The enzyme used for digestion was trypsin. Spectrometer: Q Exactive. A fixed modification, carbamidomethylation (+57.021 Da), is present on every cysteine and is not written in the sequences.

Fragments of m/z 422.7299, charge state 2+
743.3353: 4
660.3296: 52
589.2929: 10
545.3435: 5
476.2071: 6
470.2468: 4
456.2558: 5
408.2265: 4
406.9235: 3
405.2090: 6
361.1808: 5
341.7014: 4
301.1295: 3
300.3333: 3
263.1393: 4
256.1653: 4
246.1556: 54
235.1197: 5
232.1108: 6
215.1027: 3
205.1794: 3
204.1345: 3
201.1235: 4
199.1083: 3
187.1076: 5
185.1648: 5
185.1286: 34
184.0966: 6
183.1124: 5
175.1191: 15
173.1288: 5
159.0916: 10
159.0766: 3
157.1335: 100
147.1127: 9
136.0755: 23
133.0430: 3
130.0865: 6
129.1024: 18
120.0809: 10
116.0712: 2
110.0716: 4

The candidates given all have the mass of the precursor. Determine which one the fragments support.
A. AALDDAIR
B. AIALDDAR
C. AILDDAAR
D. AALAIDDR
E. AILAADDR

Answer: B

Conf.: confident
Fragment annotation: 175.1191 y1, 246.1556 y2, 361.1808 y3, 476.2071 y4, 589.2929 y5, 660.3296 y6, 185.1286 b2, 256.1653 b3, 157.1335 a2